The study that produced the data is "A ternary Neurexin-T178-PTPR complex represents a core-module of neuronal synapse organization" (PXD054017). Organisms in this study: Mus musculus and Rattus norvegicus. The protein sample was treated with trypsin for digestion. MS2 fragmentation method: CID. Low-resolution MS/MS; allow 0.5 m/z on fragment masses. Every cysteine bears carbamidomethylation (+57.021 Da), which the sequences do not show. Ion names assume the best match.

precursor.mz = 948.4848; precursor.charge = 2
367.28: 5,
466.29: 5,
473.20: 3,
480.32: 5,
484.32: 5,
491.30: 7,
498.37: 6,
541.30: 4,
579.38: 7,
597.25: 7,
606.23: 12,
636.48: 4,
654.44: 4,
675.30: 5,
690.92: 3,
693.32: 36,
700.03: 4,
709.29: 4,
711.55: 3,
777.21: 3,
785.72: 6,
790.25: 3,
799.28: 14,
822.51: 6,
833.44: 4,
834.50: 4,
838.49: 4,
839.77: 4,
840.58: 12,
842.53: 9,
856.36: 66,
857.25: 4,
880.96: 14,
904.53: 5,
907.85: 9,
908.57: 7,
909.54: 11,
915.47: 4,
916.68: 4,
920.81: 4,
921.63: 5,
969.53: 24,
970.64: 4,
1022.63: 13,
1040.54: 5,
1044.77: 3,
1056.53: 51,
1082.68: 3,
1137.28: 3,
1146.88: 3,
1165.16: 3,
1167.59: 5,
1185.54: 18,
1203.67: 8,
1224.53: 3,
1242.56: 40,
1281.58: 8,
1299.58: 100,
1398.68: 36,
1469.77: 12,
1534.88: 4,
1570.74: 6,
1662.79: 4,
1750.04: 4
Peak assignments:
473.20 → y4-H2O
480.32 → b5-H2O
491.30 → y4
498.37 → b5
579.38 → b6-H2O
606.23 → y5
636.48 → b7-H2O
654.44 → b7
675.30 → y6-H2O
693.32 → y6
700.03 → y13++
711.55 → b8
822.51 → b9-H2O
840.58 → b9
842.53 → y16++
856.36 → y7
857.25 → y7 M+1
909.54 → b10-H2O
969.53 → y8
970.64 → y8 M+1
1022.63 → b11-H2O
1040.54 → b11
1056.53 → y9
1167.59 → y10-H2O
1185.54 → y10
1203.67 → b12
1224.53 → y11-H2O
1242.56 → y11
1281.58 → y12-H2O
1299.58 → y12
1398.68 → y13
1469.77 → y14
1534.88 → b15
1570.74 → y15
1662.79 → b16
Top candidate: IVLTAVGGESIYSDEQSK
Match probability: 99%
Modifications: none | Elemental formula: C82H134N20O31 | Bonds covered: 15 of 17 | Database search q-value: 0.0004 | Measured neutral mass: 1894.955 Da